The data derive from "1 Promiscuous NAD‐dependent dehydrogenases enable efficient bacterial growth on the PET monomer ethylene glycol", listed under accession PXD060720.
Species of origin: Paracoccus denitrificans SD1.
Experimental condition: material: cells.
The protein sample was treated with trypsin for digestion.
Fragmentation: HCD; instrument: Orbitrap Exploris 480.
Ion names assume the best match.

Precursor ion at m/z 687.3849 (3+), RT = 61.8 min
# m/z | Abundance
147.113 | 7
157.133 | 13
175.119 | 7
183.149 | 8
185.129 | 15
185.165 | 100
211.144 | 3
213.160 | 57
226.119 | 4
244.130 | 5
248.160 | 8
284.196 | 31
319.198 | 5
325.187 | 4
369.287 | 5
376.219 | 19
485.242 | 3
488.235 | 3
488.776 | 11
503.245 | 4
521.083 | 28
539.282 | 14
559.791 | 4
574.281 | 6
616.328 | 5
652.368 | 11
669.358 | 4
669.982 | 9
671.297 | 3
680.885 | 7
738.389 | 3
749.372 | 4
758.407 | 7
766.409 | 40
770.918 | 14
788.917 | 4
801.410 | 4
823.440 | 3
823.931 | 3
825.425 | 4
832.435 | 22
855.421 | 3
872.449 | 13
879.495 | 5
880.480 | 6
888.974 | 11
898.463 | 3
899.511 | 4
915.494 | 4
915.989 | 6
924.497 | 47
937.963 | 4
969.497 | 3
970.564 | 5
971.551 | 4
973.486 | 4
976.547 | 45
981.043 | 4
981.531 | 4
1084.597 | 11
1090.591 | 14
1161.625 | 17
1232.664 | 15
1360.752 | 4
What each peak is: 147.11: y1, 157.13: internal IA-CO, 183.15: internal PI-CO, 185.13: internal IA, 185.17: a2, 211.14: internal PI, 213.16: b2, 244.13: internal DK, 248.16: y2, 284.20: b3, 319.20: y3, 325.19: internal NPI, 376.22: y4, 488.78: y9 2+, 539.28: y5, 652.37: y6, 680.89: y13 2+, 738.39: y14 2+, 766.41: y7, 788.92: y15 2+, 823.93: y16-NH3 2+, 832.44: y16 2+, 879.50: y8, 888.97: y17 2+, 899.51: b9, 915.49: y18-H2O 2+, 915.99: y18-NH3 2+, 924.50: y18 2+, 970.56: b10, 976.55: y9, 981.04: y19 2+, 1084.60: b11, 1090.59: y10, 1161.63: y11, 1232.66: y12, 1360.75: y13
Best candidate: VIALSTDKAANPINLYGATK, very high, 99%
Modified residues: none; Chemical formula: C92H154N24O29; Bond coverage: 19 of 19; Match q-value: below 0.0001; Source protein: Polysaccharide biosynthesis protein CapD (Pden_0093, A1AY66); Organism: Paracoccus denitrificans